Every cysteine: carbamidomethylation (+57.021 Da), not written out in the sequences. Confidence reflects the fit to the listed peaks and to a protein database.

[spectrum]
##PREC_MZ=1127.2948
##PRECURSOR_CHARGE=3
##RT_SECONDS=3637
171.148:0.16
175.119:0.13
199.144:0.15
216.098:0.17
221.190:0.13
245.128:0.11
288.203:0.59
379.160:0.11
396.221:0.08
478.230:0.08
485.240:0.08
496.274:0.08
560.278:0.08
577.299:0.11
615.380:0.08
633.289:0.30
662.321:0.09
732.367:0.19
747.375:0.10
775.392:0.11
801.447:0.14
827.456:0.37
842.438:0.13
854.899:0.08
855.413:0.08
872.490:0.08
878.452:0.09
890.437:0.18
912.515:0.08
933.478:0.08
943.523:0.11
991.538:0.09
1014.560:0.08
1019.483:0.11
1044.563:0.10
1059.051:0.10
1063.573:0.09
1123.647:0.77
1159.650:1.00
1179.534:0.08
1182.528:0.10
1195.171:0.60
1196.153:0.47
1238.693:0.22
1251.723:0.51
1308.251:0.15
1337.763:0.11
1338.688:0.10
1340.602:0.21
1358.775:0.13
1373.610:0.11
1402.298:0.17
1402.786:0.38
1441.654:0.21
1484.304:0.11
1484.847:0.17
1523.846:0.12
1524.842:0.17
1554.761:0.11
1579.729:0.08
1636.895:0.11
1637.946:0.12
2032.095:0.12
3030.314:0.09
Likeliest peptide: VVSQYSTLLAPLAVDSVLSVVDPAKPEVVDLR
Conf.: 0.55
Other candidates: VVSQYSTLLAPLAVDSVLSVVDPAKPDIVDLR [0.35]
More than one peptide fits the precursor and some of the fragments.
Peaks accounted for for the leading candidate: 175.12: y(1) | 288.20: y(2) | 827.46: y(7) | 1123.65: y(10) | 1238.69: y(11) | 1337.76: y(12) | 1523.85: y(14) | 1195.17: y(23)^2+ | 1251.72: y(24)^2+ | 1308.25: y(25)^2+ | 1358.78: y(26)^2+ | 1402.30: y(27)^2+ | 199.14: b(2) | 577.30: b(5) | 878.45: b(8) | 991.54: b(9) | 1159.65: b(11) | 396.22: b(4)-18 | 560.28: b(5)-17 | 747.38: b(7)-18 | 1044.56: b(10)-18 | 171.15: a(2) | 216.10: internal SQ | 379.16: internal SQY | 478.23: internal VSQY | 496.27: internal PLAVD | 1524.84: y(14) M+1

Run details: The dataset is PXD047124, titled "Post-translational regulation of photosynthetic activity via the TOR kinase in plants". Sample species: Nicotiana benthamiana. Sample conditions: material: leaf; treatment: biotin labelling; time: 30 min; extract: streptavidin enrichment of biotinylated proteins. The protease here was trypsin. Mass spectrometer: Q Exactive. Fragmentation method: HCD.